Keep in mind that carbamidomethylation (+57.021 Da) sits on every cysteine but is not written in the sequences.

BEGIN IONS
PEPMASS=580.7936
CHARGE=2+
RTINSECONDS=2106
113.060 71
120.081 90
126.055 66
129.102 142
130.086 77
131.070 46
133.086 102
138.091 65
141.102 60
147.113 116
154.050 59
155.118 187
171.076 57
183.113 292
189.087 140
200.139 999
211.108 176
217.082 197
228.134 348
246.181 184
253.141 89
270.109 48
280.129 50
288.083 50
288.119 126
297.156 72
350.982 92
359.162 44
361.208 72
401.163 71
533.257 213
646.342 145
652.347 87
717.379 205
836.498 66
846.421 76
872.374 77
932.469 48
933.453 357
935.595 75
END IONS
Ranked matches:
1) NLSEALGDN[Deamidated]VK [0.99]
Mass error: +0.5 ppm; From protein: Transcriptional adapter 1 (TADA1, Q96BN2); Protein positions: 14-24; Organism: Homo sapiens; Residues the ladder does not order: N1-L2, G7-D8
Fragment ions: 200.139 -> a2, 933.453 -> y9, 228.134 -> b2, 533.257 -> y5, 717.379 -> y7, 217.082 -> int. SE, 246.181 -> y2, 211.108 -> b2-NH3, 646.342 -> y6, 129.102 -> y1-H2O, 189.087 -> int. SE-CO, 288.119 -> int. SEA, 147.113 -> y1, 130.086 -> y1-NH3, 846.421 -> y8, 361.208 -> y3, 297.156 -> b3-H2O, 288.083 -> int. GDN[Deamidated], 270.109 -> int. SEA-H2O

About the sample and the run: Sample from Homo sapiens. Digestion was done with trypsin. The technique used to fragment the peptides was HCD.